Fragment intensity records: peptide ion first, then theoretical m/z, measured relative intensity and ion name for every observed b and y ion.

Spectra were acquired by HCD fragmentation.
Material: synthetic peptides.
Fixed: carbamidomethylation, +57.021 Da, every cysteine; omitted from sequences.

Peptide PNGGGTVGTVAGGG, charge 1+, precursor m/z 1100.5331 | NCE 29
212.103(21.1) [b2]
261.119(25.3) [y4]
269.124(21.1) [b3]
484.215(47.9) [b6]
583.283(100.0) [b7]
617.325(50.7) [y8]
640.305(25.3) [b8]
741.353(45.1) [b9]
840.421(93.0) [b10]
911.458(62.0) [b11]

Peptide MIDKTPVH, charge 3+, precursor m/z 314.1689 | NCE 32
156.077(100.0) [y1]
176.603(6.0) [y3^2+]
255.145(13.0) [y2]
291.174(2.0) [y5^2+]
348.687(3.0) [y6^2+]
352.198(30.0) [y3]
453.246(10.0) [y4]
581.341(2.0) [y5]
696.367(4.0) [y6]

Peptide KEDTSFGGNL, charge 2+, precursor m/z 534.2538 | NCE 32
132.102(91.6) [y1]
246.145(38.9) [y2]
258.145(15.8) [b2]
303.166(9.5) [y3]
360.188(11.6) [y4]
373.172(35.8) [b3]
383.174(23.2) [b7^2+]
474.219(29.5) [b4]
561.251(93.7) [b5]
708.320(83.2) [b6]
765.341(43.2) [b7]
822.363(100.0) [b8]
936.406(92.6) [b9]

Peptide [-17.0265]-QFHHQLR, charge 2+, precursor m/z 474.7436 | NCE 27
175.119(20.0) [y1]
277.164(12.0) [y4^2+]
288.203(16.0) [y2]
345.693(53.0) [y5^2+]
396.167(56.0) [b3]
416.262(50.0) [y3]
419.228(2.0) [y6^2+]
533.226(16.0) [b4]
553.320(100.0) [y4]
661.284(12.0) [b5]
690.379(3.0) [y5]
774.368(6.0) [b6]

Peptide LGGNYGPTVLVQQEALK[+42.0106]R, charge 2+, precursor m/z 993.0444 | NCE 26
171.113(2.0) [b2]
175.119(12.0) [y1]
342.177(8.0) [b4]
345.224(12.0) [y2]
458.309(10.0) [y3]
505.241(15.0) [b5]
529.346(13.0) [y4]
562.262(8.0) [b6]
658.388(14.0) [y5]
712.417(14.0) [y12^2+]
740.928(12.0) [y13^2+]
760.362(1.0) [b8]
786.447(23.0) [y6]
822.459(11.0) [y14^2+]
859.431(10.0) [b9]
879.481(3.0) [y15^2+]
907.992(5.0) [y16^2+]
914.505(56.0) [y7]
936.502(5.0) [y17^2+]
972.515(8.0) [b10]
1013.574(54.0) [y8]
1071.583(8.0) [b11]
1126.658(100.0) [y9]
1199.642(2.0) [b12]
1225.726(17.0) [y10]
1326.774(5.0) [y11]
1423.827(57.0) [y12]
1480.848(61.0) [y13]
1643.911(4.0) [y14]

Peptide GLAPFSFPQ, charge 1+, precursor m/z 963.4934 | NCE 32
147.076(8.0) [y1]
171.113(4.0) [b2]
242.150(4.0) [b3]
244.129(100.0) [y2]
339.203(4.0) [b4]
391.198(19.0) [y3]
573.303(5.0) [b6]
720.372(11.0) [b7]
722.351(13.0) [y6]

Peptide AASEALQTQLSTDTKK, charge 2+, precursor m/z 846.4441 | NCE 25
376.255(25.0) [y3]
430.193(25.0) [b5]
543.277(25.0) [b6]
679.362(50.0) [y6]
775.407(75.0) [y14^2+]
920.505(25.0) [y8]
1021.552(100.0) [y9]
1149.611(75.0) [y10]
1262.695(50.0) [y11]

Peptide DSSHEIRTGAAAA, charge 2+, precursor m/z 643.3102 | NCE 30
161.092(11.0) [y2]
203.066(2.0) [b2]
427.157(15.0) [b4]
492.231(8.0) [b9^2+]
498.765(46.0) [y10^2+]
527.749(46.0) [b10^2+]
542.281(24.0) [y11^2+]
556.200(26.0) [b5]
563.268(100.0) [b11^2+]
585.797(17.0) [y12^2+]
598.786(79.0) [b12^2+]
617.337(19.0) [y7]
669.284(7.0) [b6]
730.421(33.0) [y8]
825.385(5.0) [b7]
859.463(45.0) [y9]
983.454(3.0) [b9]
996.522(10.0) [y10]
1054.491(10.0) [b10]
1125.528(8.0) [b11]

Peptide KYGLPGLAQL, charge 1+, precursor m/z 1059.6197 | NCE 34
260.160(6.0) [y2]
331.198(4.0) [y3]
349.187(1.0) [b3]
444.282(2.0) [y4]
462.271(9.0) [b4]
559.324(3.0) [b5]
598.356(100.0) [y6]
616.345(5.0) [b6]
711.440(5.0) [y7]
729.429(13.0) [b7]
800.466(12.0) [b8]
928.525(7.0) [b9]

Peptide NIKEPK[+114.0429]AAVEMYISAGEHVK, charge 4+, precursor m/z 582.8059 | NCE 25
147.113(10.0) [y1]
228.134(30.0) [b2]
243.129(15.0) [y7^3+]
320.674(8.0) [y6^2+]
364.190(18.0) [y7^2+]
412.735(7.0) [b6^2+]
420.732(7.0) [y8^2+]
485.272(18.0) [b4]
563.627(9.0) [b14^3+]
569.304(46.0) [y5]
582.325(49.0) [b5]
582.966(100.0) [y15^3+]
615.317(20.0) [y16^3+]
632.306(12.0) [y11^2+]
640.341(24.0) [y6]
658.331(7.0) [y17^3+]
663.348(34.0) [b11^2+]
681.840(21.0) [y12^2+]
695.014(8.0) [b18^3+]
701.030(78.0) [y18^3+]
717.358(33.0) [y13^2+]
727.373(95.0) [y7]
744.879(66.0) [b12^2+]
752.877(36.0) [y14^2+]
840.457(21.0) [y8]

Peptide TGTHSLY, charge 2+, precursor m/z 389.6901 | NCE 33
159.076(14.0) [b2]
182.081(100.0) [y1]
199.095(3.0) [b4^2+]
242.611(5.0) [b5^2+]
295.165(5.0) [y2]
397.183(16.0) [b4]
484.215(35.0) [b5]
519.256(10.0) [y4]
597.299(7.0) [b6]
620.304(2.0) [y5]
677.325(10.0) [y6]

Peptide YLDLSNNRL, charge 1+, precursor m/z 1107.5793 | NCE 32
277.155(2.0) [b2]
288.203(2.0) [y2]
392.182(14.0) [b3]
402.246(5.0) [y3]
505.266(2.0) [b4]
516.289(2.0) [y4]
592.298(2.0) [b5]
603.321(18.0) [y5]
706.341(1.0) [b6]
716.405(100.0) [y6]
831.432(6.0) [y7]
976.485(9.0) [b8]

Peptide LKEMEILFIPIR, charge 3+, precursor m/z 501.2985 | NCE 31
175.119(11.0) [y1]
193.132(11.0) [y3^2+]
242.186(3.0) [b2]
249.674(3.0) [y4^2+]
288.203(3.0) [y2]
316.160(1.0) [b5^2+]
371.229(2.0) [b3]
372.702(2.0) [b6^2+]
385.256(100.0) [y3]
498.340(35.0) [y4]
502.269(2.0) [b4]
631.312(16.0) [b5]
645.408(74.0) [y5]
744.396(33.0) [b6]
758.492(13.0) [y6]
857.480(15.0) [b7]
1004.549(13.0) [b8]

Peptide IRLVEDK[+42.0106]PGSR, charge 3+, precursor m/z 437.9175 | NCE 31
175.119(6.0) [y1]
208.616(24.0) [y4^2+]
262.151(2.0) [y2]
270.192(3.0) [b2]
293.669(1.0) [y5^2+]
319.172(21.0) [y3]
383.277(3.0) [b3]
416.225(100.0) [y4]
482.345(8.0) [b4]
586.331(3.0) [y5]
611.388(7.0) [b5]
701.358(2.0) [y6]
726.414(29.0) [b6]
896.520(7.0) [b7]